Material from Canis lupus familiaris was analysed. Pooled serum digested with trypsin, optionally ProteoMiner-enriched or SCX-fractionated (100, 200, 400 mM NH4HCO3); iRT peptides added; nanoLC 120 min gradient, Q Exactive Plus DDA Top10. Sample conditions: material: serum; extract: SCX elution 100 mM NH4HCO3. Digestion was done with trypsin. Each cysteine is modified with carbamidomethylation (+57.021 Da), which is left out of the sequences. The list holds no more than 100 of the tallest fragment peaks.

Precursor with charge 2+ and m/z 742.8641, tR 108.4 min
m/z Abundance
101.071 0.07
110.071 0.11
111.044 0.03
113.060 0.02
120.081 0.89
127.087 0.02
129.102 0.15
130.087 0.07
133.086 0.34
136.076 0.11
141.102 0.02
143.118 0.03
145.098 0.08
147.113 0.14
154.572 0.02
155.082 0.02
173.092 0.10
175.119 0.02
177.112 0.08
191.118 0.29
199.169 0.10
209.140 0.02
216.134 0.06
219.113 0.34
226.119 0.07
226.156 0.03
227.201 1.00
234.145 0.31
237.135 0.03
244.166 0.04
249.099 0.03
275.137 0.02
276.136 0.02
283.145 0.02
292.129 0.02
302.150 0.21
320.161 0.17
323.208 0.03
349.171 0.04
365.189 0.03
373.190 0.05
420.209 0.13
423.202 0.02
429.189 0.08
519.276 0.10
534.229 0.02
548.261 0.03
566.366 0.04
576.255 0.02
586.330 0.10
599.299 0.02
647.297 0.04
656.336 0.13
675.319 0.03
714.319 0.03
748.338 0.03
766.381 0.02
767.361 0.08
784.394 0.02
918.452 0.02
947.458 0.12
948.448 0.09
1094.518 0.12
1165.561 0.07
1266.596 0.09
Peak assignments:
* 147.113 = y1 +K
* 234.145 = y2 +S
* 349.171 = y3 +D
* 420.209 = y4 +A
* 519.276 = y5 +V
* 656.336 = y6 +H
* 784.394 = y7 +Q
* 947.458 = y8 +Y
* 1094.518 = y9 +F
* 1165.561 = y10 +A
* 1266.596 = y11 +T
* 219.113 = b2 +FA
* 320.161 = b3 +T
* 129.102 = y1-H2O
* 130.087 = y1-NH3
* 216.134 = y2-H2O
* 766.381 = y7-H2O
* 767.361 = y7-NH3
* 302.150 = b3-H2O
* 373.190 = b4-H2O
* 948.448 = b8-H2O
* 191.118 = a2
* 145.098 = int. AT-CO
* 155.082 = int. AT-H2O
* 173.092 = int. AT
* 209.140 = int. HV-CO
* 237.135 = int. HV
* 292.129 = int. YQ
* 423.202 = int. HVAD
* 429.189 = int. YQH
* 576.255 = int. FYQH
* 101.071 = Imm-Q
* 110.071 = Imm-H
* 120.081 = Imm-F
* 136.076 = Imm-Y
Rank 1: FATAFYQHVADSK
Reliability: 99%
Modifications: none; Theoretical neutral mass: 1483.7096 Da; Precursor mass error: +2.7 ppm; Backbone bonds with an ion: 11 of 12; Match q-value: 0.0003; Stretches of unproven order: F1-A2